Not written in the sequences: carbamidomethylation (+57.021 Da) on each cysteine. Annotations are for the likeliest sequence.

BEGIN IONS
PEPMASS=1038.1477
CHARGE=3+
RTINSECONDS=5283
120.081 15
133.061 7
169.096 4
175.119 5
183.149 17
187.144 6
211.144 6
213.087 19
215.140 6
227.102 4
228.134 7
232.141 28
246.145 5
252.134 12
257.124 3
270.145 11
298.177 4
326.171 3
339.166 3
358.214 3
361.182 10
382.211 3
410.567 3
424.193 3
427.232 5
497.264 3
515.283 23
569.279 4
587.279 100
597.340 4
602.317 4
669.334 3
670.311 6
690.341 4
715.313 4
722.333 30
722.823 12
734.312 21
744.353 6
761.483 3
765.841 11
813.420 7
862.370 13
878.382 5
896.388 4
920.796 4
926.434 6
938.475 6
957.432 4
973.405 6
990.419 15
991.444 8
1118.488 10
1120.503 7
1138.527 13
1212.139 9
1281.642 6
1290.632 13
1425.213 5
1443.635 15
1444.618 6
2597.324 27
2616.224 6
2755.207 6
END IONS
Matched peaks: {"175.119": "y1 +R", "232.141": "y2 +G", "361.182": "y3 +E", "587.279": "y5 +PE", "734.312": "y6 +M(+15.99)", "862.370": "y7 +Q", "990.419": "y8 +Q", "1118.488": "y9 +Q", "1443.635": "y12 +PDI", "722.333": "y12++", "765.841": "y13++ +S", "228.134": "b2 +VQ", "896.388": "b7", "1138.527": "b9 +LE", "670.311": "y6-CH4SO", "926.434": "y8-CH4SO", "973.405": "y8-NH3", "382.211": "b4-H2O", "569.279": "b5-NH3", "669.334": "b6-CH4SO", "715.313": "b6-H2O", "878.382": "b7-H2O", "1120.503": "b9-H2O", "183.149": "PI-CO internal", "211.144": "PI internal", "213.087": "PD internal", "227.102": "EP internal", "257.124": "QQ internal", "326.171": "PDI internal", "358.214": "PIF internal", "120.081": "Imm-F"}
Best match: VQATWM(+15.99)YLEPIFSSPDIQQQM(+15.99)PEEGR [99%]
PTMs: oxidation on M6 and oxidation on M21; Molecular formula: C137H206N34O45S2; Intensity explained: 63%; Bonds covered: 13 of 25; Taxon: Drosophila melanogaster; Observed mass: 3111.421 Da

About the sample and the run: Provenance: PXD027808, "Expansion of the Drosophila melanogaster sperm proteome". Taxon: Drosophila melanogaster. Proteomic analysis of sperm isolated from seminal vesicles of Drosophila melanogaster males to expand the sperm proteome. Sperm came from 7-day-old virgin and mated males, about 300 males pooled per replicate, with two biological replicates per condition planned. Sample details: strain: w1118; material: sperm from seminal vesicles; time: 7 days old; medium: cornmeal medium. Enzyme used for proteolysis: trypsin. The instrument used was Q Exactive.